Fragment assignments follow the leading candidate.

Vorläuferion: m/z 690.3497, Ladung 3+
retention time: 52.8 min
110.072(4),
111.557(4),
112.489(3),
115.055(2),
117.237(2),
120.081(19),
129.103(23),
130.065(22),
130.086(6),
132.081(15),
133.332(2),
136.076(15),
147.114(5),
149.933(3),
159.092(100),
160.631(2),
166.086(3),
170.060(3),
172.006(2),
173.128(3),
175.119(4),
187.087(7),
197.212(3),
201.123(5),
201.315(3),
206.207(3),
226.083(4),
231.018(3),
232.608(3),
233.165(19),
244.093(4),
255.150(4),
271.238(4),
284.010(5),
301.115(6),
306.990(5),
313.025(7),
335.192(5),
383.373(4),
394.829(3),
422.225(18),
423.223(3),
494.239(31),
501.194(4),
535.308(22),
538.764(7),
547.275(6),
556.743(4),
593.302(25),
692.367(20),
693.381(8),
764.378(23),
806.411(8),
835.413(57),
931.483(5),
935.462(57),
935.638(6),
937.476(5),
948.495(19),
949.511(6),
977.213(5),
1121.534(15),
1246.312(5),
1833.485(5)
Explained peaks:
* 147.114 = y1 +K
* 335.192 = y3 +ST
* 422.225 = y4 +S
* 535.308 = y5 +I
* 764.378 = y7 +ND
* 835.413 = y8 +A
* 948.495 = y9 +I
* 244.093 = b2 +(ac)-SN
* 494.239 = b4 +IH
* 593.302 = b5 +V
* 692.367 = b6 +V
* 806.411 = b7 +N
* 935.462 = b8 +E
* 1121.534 = b9 +W
* 129.103 = y1-H2O
* 130.086 = y1-NH3
* 159.092 = y3-H2O(2+)
* 931.483 = y9-NH3
* 226.083 = b2-H2O
* 173.128 = int. IS-CO
* 201.123 = int. IS
* 301.115 = int. AND
* 110.072 = Imm-H
Proposed sequence: (ac)-SNIHVVNEWIANDISSTK, probability 99%
Calculated monoisotopic mass: 2068.0225 Da
Intensity explained: 66%
Stretches of unproven order: S1-N2, I3-H4, N12-D13, S16-T17

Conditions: Sample source (organism): Homo sapiens. Protein digestion was performed with trypsin. Tandem mass spectra were obtained by HCD.